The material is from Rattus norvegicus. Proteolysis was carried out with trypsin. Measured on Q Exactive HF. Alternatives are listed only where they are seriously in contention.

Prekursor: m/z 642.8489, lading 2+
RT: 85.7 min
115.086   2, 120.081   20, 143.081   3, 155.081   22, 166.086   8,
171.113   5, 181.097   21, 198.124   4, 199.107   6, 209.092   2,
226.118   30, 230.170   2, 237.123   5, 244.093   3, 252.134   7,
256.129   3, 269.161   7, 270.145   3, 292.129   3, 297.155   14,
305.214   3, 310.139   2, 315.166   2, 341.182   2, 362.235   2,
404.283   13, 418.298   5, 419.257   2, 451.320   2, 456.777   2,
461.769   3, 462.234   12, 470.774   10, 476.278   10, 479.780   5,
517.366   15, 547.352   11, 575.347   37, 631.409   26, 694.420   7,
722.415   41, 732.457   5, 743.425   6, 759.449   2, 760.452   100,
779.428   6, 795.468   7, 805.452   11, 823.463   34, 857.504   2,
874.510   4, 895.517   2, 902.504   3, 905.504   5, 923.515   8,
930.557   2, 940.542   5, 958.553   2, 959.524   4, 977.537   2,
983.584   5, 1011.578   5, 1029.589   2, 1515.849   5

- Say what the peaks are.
  y(1) +F at 166.086, y(2) +A at 237.123, y(5) +PGA at 462.234, b(1) +(+304.21)-G at 362.235, b(2) +G at 419.257, b(3) +G at 476.278, b(4) +V at 575.347, b(5) +F at 722.415, b(6) +T at 823.463, b(8) +PG at 977.537, b(6)-H2O at 805.452, b(7)-H2O at 902.504, b(8)-H2O at 959.524, a(4) at 547.352, a(5) at 694.420, a(6) at 795.468, PGA internal at 226.118, TPG internal at 256.129, PGAA internal at 297.155, imm(F) at 120.081, tag ion at 305.214

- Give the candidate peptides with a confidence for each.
  (+304.21)-GGGVFTPGAAF
Estimated confidence: almost certain
Could also be: none found

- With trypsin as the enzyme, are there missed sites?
  No, none.

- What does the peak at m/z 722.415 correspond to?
  Assignment for m/z 722.415: b(5), i.e. the first 5 residues (GGGVF), charge 1+.

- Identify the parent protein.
  Saccharopine dehydrogenase-like oxidoreductase (Sccpdh, Q6AY30), residues 395 to 405.

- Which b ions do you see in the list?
  b1, b2, b3, b4, b5, b6 and b8.